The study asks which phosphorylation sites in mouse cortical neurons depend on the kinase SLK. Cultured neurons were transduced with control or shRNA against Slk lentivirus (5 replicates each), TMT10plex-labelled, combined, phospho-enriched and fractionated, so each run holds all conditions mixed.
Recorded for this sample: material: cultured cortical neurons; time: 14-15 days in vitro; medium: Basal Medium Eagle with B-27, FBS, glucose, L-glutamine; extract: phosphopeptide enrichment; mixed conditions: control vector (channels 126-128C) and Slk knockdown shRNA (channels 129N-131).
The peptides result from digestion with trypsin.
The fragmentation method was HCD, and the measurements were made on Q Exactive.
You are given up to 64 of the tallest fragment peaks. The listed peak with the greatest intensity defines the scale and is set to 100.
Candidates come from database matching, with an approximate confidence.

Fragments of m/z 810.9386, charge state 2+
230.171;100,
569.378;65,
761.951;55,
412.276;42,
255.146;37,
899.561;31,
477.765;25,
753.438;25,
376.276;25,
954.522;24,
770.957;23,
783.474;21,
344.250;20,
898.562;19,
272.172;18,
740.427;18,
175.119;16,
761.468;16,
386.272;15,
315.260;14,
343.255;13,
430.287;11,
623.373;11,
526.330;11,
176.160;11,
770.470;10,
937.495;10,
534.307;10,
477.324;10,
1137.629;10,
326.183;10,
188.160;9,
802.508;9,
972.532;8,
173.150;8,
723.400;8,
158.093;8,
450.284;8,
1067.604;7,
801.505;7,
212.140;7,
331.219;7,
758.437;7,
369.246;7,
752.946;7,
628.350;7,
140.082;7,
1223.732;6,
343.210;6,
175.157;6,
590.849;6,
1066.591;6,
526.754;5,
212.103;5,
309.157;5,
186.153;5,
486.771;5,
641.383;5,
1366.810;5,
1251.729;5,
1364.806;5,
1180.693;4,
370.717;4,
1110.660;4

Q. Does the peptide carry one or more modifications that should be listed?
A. Yes, list a TMT 6/10/11-plex tag on the N-terminus and phosphorylation on S3.

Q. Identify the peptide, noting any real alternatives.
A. (tmt)-RAS(ph)VDVDLLAPR
ID confidence: firm
Competing matches: n/a

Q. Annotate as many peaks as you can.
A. 230.171 -> tag ion; 569.378 -> y5; 761.951 -> prec-H3PO4^2; 255.146 -> y2-NH3; 477.765 -> b7-H3PO4^2; 954.522 -> b7-H3PO4; 783.474 -> y7; 272.172 -> y2; 740.427 -> b5-H3PO4; 175.119 -> y1; 386.272 -> b1; 526.330 -> b3-H3PO4; 534.307 -> b8-H3PO4^2; 1137.629 -> y11-H3PO4; 326.183 -> y3-NH3; 158.093 -> y1-NH3; 1067.604 -> b8-H3PO4; 343.210 -> y3; 590.849 -> b9-H3PO4^2; 1066.591 -> y10-H3PO4; 526.754 -> b7^2; 1251.729 -> b10-H3PO4; 1180.693 -> b9-H3PO4

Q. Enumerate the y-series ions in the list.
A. y1, y2, y3, y5 and y7.